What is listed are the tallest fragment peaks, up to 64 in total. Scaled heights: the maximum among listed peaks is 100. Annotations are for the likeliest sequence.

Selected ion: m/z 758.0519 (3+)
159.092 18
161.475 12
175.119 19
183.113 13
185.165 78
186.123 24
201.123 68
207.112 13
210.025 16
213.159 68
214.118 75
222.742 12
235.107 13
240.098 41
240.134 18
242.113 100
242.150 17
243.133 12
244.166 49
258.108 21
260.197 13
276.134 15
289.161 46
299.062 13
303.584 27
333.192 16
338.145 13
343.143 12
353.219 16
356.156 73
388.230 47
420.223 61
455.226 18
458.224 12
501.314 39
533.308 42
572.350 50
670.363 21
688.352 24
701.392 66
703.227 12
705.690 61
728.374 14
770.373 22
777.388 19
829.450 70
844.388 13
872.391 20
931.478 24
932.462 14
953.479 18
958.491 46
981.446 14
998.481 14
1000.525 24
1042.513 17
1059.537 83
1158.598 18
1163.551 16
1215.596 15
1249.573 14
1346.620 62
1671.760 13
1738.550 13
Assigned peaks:
m/z 175.119: y1
m/z 289.161: y2
m/z 388.230: y3
m/z 501.314: y4
m/z 572.350: y5
m/z 701.392: y6
m/z 829.450: y7
m/z 958.491: y8
m/z 1215.596: y10
m/z 728.374: b6
m/z 240.134: b2-H2O
m/z 353.219: b3-H2O
m/z 458.224: LENT internal
Sequence: EKIDLENTLEQEQEALVNR as its M+1 isotope 85%; else something else 15%
PTMs: none
Molecular formula: C95H159N27O37
From protein: Coiled-coil domain-containing protein 6 (CCDC6, Q16204)
Protein positions: 198-216
Organism: Homo sapiens

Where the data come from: Taxon: Homo sapiens. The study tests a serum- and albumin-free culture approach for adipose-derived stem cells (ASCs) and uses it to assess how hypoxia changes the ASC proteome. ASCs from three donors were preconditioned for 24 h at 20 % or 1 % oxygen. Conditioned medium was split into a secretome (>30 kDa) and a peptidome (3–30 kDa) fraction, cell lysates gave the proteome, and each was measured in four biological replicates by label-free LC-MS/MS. The sample: strain: primary adipose-derived stem cells; medium: StemPro E8 serum- and albumin-free medium; time: 24 h preconditioning; method: nanoUPLC C18 reversed phase, Q Exactive Plus, positive mode, label-free. The peptides result from digestion with trypsin. Spectra were acquired by HCD fragmentation.